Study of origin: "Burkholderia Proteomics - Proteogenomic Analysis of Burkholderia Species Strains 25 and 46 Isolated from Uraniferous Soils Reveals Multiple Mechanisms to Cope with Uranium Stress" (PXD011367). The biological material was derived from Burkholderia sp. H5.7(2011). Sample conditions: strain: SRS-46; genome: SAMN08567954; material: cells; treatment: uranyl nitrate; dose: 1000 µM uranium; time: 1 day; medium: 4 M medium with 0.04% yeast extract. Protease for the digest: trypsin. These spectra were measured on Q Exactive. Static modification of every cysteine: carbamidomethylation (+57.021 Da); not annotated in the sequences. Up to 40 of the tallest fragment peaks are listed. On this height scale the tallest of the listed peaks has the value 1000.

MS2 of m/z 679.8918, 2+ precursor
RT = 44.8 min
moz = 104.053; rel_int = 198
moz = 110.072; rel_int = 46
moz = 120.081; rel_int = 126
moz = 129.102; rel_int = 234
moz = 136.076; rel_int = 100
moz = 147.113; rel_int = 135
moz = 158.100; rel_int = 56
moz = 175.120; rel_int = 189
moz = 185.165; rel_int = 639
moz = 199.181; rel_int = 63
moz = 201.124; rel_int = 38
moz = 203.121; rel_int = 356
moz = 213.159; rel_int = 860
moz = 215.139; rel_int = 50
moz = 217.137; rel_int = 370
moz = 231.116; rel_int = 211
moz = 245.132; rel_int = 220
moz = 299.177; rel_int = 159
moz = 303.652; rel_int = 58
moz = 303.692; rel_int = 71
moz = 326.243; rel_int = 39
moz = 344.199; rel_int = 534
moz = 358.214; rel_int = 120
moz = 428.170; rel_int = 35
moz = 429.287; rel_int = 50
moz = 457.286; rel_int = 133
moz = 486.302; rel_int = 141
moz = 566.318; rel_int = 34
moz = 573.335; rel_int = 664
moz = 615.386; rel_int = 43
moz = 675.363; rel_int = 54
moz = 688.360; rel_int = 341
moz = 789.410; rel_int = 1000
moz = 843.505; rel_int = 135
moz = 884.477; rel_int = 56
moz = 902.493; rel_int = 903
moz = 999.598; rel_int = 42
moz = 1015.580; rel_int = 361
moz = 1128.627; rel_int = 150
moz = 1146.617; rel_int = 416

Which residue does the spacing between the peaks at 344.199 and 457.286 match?
gap=113.087; residue=leucine or isoleucine (L/I); residue mass=113.084

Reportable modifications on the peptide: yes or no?
No modifications to list.

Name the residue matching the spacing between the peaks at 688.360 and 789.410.
The difference is 101.050, which corresponds to threonine (T), residue mass 101.048.

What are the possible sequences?
1) LVMLLTDSPTIR - 99%

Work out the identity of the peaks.
- y1, 175.120
- y4, 486.302
- y5, 573.335
- y6, 688.360
- y7, 789.410
- y8, 902.493
- y9, 1015.580
- y10, 1146.617
- b2, 213.159
- b3, 344.199
- b4, 457.286
- y8-H2O, 884.477
- a2, 185.165
- a4, 429.287
- int. VM-CO, 203.121
- int. LT, 215.139
- int. ML-CO, 217.137
- int. VM, 231.116
- int. ML, 245.132
- int. MLL, 358.214
- Imm-M, 104.053